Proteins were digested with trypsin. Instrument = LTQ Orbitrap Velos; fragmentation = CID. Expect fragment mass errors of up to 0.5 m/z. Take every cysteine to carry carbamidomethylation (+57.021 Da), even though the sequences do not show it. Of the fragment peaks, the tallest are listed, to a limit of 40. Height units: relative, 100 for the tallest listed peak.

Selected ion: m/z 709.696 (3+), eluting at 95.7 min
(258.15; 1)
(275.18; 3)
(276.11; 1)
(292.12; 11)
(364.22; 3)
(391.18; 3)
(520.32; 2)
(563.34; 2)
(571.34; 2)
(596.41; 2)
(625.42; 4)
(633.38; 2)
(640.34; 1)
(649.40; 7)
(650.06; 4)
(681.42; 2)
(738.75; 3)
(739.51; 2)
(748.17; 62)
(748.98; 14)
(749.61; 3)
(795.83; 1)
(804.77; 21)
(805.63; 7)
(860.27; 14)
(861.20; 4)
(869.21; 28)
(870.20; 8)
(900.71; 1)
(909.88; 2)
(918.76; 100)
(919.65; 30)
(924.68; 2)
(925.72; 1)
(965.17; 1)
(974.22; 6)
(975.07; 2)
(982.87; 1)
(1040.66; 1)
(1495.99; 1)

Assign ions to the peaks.
625.42: y5, 748.17: y12^2, 804.77: y13^2, 869.21: y14^2, 918.76: y15^2, 292.12: b2, 391.18: b3, 633.38: b5, 860.27: y14-H2O^2, 275.18: b2-NH3

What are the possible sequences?
YQVEIPTQEDWIHLVEK [99%]